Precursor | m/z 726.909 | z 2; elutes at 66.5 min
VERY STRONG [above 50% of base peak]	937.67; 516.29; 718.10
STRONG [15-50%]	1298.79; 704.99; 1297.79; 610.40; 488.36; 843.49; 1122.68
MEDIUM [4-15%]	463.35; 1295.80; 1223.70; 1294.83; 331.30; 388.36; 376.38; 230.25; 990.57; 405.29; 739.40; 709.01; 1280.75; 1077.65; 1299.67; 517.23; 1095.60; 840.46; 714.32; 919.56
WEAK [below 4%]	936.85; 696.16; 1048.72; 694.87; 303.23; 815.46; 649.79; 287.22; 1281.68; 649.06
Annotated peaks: 376.38 y1, 463.35 y2, 610.40 y3, 739.40 y4, 840.46 y5, 937.67 y6, 1122.68 y8, 331.30 b1, 388.36 b2, 516.29 b3, 714.32 b5, 843.49 b6, 990.57 b7, 1077.65 b8, 919.56 y6-18, 1048.72 y7-17, 303.23 a1, 488.36 a3, 815.46 a6, 718.10 prec-18^2+, 517.23 b3 13C
Top candidate: [TMT6plex]-TGQPTEFSK[TMT6plex]
Conf.: firm
Calculated monoisotopic mass: 1451.8026 Da | Share of listed intensity explained: 68% | Cleavages seen: 8 of 8 | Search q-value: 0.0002 | Order not shown by the fragments: none

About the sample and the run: The sample comes from Paratrimastix pyriformis. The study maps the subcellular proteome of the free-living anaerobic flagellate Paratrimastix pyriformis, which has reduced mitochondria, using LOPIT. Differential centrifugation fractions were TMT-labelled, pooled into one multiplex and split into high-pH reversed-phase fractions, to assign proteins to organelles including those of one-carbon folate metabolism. Recorded for this sample: material: cells; tmt channels: differential centrifugation subcellular fractions (LOPIT). Proteins were digested with trypsin. Instrument = Orbitrap Fusion; fragmentation = CID. Expect fragment mass errors of up to 0.5 m/z.